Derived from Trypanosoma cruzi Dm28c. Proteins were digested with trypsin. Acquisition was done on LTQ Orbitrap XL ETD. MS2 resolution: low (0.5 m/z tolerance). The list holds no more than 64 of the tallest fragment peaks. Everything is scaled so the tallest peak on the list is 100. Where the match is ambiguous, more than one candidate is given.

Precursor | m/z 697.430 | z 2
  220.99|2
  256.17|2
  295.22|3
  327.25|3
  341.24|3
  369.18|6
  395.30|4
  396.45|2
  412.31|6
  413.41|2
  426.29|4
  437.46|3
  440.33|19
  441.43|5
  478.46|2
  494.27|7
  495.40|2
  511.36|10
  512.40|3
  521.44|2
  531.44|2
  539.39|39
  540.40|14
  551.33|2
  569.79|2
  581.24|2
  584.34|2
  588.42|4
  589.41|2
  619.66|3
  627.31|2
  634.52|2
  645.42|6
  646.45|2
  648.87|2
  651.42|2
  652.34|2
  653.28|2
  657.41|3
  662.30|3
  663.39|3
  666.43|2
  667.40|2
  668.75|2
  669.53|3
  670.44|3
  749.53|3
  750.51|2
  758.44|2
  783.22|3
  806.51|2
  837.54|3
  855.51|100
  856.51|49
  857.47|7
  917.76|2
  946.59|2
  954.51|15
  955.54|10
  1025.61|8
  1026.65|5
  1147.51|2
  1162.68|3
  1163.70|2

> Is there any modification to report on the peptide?
No, none to report.

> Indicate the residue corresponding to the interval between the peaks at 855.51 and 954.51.
The gap equals 99.00 and corresponds to valine (V), which has a residue mass of 99.07.

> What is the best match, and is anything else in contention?
GVVLAVPLGGSLVGR 0.99

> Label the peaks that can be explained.
588.42 is y6+, 645.42 is y7+, 855.51 is y9+, 954.51 is y10+, 1025.61 is y11+, 256.17 is b3+, 369.18 is b4+, 440.33 is b5+, 539.39 is b6+, 749.53 is b8+, 806.51 is b9+, 1162.68 is b13+, 426.29 is y4-H2O+, 837.54 is y9-H2O+, 521.44 is b6-H2O+, 341.24 is a4+, 412.31 is a5+, 511.36 is a6+, 441.43 is b5+ 13C, 540.40 is b6+ 13C, 589.41 is y6+ 13C, 646.45 is y7+ 13C, 856.51 is y9+ 13C, 955.54 is y10+ 13C, 1026.65 is y11+ 13C, 1163.70 is b13+ 13C

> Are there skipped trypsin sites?
No.

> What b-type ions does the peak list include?
b3, b4, b5, b6, b8, b9 and b13.